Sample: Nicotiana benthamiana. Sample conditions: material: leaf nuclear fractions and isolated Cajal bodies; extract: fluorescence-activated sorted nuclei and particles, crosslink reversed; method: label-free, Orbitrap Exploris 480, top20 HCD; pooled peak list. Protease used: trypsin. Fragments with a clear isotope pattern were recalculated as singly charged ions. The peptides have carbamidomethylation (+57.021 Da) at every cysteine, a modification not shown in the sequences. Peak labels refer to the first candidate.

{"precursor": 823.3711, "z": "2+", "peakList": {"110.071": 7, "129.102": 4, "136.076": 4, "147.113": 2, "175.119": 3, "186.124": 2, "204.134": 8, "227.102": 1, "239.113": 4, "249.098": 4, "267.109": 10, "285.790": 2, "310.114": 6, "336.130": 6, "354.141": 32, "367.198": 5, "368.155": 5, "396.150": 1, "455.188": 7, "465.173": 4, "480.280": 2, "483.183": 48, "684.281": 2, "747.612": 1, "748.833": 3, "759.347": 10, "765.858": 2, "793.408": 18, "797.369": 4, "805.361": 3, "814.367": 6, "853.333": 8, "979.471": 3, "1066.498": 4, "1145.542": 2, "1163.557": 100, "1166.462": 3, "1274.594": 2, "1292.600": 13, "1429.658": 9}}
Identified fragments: 110.071 (imm H), 129.102 (y1-H2O), 136.076 (imm Y), 147.113 (y1), 186.124 (y2-H2O), 204.134 (y2), 227.102 (int EP), 239.113 (int TH), 249.098 (int HE-H2O), 267.109 (int HE), 336.130 (b3-H2O), 354.141 (b3), 367.198 (y3), 368.155 (int THE), 455.188 (a4), 465.173 (b4-H2O), 480.280 (y4), 483.183 (b4), 765.858 (y14²⁺), 793.408 (y7), 814.367 (precursor-H2O²⁺), 853.333 (b8), 979.471 (y9), 1066.498 (y10), 1145.542 (y11-H2O), 1163.557 (y11), 1166.462 (b11), 1274.594 (y12-H2O), 1292.600 (y12), 1429.658 (y13)
Rank 1: DTHEPSGEPESLYGK, 0.99
PTMs: none
Elemental formula: C70H104N18O28
Monoisotopic mass: 1644.7267 Da
Precursor error: +0.5 ppm
Bond coverage: 11 of 14
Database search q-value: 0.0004
Observed mass: 1644.728 Da
Order not fixed by the main ion series: G7-E8, P9-S11